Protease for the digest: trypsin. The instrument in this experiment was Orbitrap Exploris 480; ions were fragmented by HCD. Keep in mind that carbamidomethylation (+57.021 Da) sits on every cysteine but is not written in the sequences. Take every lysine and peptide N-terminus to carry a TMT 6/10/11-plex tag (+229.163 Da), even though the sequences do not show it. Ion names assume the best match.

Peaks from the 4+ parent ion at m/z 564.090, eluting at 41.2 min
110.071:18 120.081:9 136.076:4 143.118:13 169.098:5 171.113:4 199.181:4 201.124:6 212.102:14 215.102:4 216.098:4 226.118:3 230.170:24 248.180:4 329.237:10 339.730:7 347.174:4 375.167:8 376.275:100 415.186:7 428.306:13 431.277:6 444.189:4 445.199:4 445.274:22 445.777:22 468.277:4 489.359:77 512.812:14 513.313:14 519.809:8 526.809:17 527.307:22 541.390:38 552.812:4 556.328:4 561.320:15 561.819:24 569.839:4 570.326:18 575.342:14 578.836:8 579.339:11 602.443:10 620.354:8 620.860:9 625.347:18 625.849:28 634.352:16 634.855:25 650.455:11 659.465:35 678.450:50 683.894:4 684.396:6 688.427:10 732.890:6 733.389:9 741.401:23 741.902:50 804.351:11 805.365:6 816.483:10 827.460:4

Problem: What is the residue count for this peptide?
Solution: Peptide length = 16 residues.

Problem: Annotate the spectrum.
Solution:
immonium H: 110.071
immonium Y: 136.076
IG-28 internal: 143.118
IG internal: 171.113
PN internal: 212.102
VD internal: 215.102
SQ internal: 216.098
cleaved tag: 230.170
b1: 329.237
b4^2+: 339.730
PNY internal: 375.167
y1: 376.275
b2: 428.306
b6^2+: 445.274
b6^2+ 13C: 445.777
y2: 489.359
b7^2+: 526.809
b7^2+ 13C: 527.307
b3: 541.390
b8-18^2+: 561.320
b8^2+: 570.326
y3: 602.443
b9-18^2+: 625.347
b9^2+: 634.352
a4: 650.455
y4: 659.465
b4: 678.450
b11-17^2+: 732.890
b11-17^2+ 13C: 733.389
b11^2+: 741.401

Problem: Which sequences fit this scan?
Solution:
* VVLHPNYSQVDIGLIK (confidence 99%)

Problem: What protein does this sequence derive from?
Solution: Haptoglobin (HP, P00738), residues 236 to 251.